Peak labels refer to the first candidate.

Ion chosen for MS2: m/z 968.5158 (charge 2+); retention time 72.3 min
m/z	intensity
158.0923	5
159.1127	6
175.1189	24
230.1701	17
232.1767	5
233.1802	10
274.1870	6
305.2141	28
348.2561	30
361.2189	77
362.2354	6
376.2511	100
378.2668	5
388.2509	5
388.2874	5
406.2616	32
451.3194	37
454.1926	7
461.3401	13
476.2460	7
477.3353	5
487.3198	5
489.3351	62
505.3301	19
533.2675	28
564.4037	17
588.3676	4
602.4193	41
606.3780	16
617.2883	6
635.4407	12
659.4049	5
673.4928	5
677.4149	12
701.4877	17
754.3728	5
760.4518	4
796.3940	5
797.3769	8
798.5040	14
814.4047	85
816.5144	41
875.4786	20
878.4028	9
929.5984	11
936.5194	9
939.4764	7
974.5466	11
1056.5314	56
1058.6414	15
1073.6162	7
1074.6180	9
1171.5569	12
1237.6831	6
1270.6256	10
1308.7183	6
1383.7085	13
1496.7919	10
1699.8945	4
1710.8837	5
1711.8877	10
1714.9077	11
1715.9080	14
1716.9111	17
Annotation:
ion	m/z
y1+	175.1189
y2+	274.1870
y3+	361.2189
y4+	476.2460
y8+	878.4028
b1+	376.2511
b2+	489.3351
b3+	602.4193
b4+	701.4877
b5+	816.5144
b6+	929.5984
b7+	1058.6414
y1-NH3+	158.0923
y8-CH4SO+	814.4047
y10-CH4SO+	1056.5314
y11-CH4SO+	1171.5569
y12-CH4SO+	1270.6256
y13-CH4SO+	1383.7085
y14-CH4SO+	1496.7919
b5-H2O+	798.5040
a1+	348.2561
a2+	461.3401
a4+	673.4928
precursor-CH4SO++	936.5194
cleaved tag	305.2141
Proposed peptide: [TMTpro]-AILVDLEPGTM[Oxidation]DSVR
Confidence: high, 90%
Could also be: none close
Modified residues: a TMTpro tag on the N-terminus and oxidation on M11
Molecular formula: C77[13C]7H143N19[15N]2O28S
Precursor error: -7.1 ppm
Bonds covered: 11 of 14
Apparently also in the isolation window: [TMTpro]-TVTAM[Oxidation]DVVYALK[TMTpro] (2+), giving y1+ 451.3194, b2+ 505.3301, y2+ 564.4037, b3+ 606.3780, y3+ 635.4407, b4+ 677.4149, b6+ 939.4764

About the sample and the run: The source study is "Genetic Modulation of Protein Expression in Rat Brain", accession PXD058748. The sample derives from Rattus norvegicus. The sample: material: whole brain. Digestion: trypsin. Which instrument and fragmentation? Orbitrap Fusion and HCD.